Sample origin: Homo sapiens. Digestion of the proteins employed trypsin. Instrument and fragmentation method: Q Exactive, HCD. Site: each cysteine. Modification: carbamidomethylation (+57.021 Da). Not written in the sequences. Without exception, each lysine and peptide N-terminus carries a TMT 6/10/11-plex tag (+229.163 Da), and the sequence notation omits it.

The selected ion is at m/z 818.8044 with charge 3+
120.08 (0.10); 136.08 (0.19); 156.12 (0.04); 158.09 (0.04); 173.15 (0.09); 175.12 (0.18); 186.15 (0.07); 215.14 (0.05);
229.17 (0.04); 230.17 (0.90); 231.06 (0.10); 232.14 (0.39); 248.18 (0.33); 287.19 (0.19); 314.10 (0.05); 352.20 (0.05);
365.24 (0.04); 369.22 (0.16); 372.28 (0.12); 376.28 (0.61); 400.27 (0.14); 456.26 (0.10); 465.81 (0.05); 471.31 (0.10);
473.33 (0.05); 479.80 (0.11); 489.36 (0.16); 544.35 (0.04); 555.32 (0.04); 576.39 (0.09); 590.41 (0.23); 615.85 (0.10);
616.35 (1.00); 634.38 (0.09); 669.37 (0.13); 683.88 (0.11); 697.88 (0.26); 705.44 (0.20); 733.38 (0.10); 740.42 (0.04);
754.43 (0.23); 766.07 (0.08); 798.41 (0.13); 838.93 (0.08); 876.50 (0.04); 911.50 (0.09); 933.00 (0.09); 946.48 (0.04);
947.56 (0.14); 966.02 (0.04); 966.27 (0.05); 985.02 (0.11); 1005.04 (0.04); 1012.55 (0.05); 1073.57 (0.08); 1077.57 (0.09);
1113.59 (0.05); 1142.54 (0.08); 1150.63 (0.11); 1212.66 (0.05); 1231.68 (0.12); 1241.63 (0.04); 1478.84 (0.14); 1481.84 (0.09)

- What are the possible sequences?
  LKEEASDYLELDTIK (99%)

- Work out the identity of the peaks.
  136.08	immonium Y
230.17	tag ion
287.19	y3-NH3^2+
376.28	y1
479.80	b4^2+
489.36	y2
590.41	y3
616.35	b7^2+
697.88	b8^2+
705.44	y4
754.43	b9^2+
933.00	b12^2+
947.56	y6
1231.68	b7

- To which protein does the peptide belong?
  Endoplasmin (HSP90B1, P14625), residues 251 to 265.

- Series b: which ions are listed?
  b4, b7, b8, b9 and b12.